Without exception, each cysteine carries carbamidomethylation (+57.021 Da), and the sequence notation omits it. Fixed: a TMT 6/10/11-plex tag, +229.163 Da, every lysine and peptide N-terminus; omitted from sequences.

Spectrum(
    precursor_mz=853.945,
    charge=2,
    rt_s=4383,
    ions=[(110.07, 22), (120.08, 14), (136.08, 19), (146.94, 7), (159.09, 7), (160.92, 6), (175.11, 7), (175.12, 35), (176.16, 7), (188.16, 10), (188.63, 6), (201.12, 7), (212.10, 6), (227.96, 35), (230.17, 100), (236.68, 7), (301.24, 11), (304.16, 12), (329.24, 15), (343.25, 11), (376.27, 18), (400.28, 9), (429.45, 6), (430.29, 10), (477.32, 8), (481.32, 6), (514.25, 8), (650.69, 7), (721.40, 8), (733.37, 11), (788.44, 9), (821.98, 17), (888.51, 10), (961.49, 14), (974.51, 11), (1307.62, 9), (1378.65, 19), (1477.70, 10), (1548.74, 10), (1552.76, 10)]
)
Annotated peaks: 175.12 (y1), 304.16 (y2), 974.51 (y8), 1307.62 (y11), 1378.65 (y12), 329.24 (b1), 400.28 (b2), 733.37 (b5), 961.49 (b7), 301.24 (a1), 230.17 (whole tag)
Sequence: VASMDVELTVEER (prob. 99%)
Intensity explained: 44%
Bond coverage: 6 of 12
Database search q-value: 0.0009
Order taken from the database: S3-D5, V6-E7, L8-E11

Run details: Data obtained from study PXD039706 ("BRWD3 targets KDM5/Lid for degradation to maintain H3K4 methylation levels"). Organism(s): Drosophila melanogaster. Digestion enzyme: trypsin. The peptide ions were fragmented by HCD; the mass spectrometer was Orbitrap Fusion.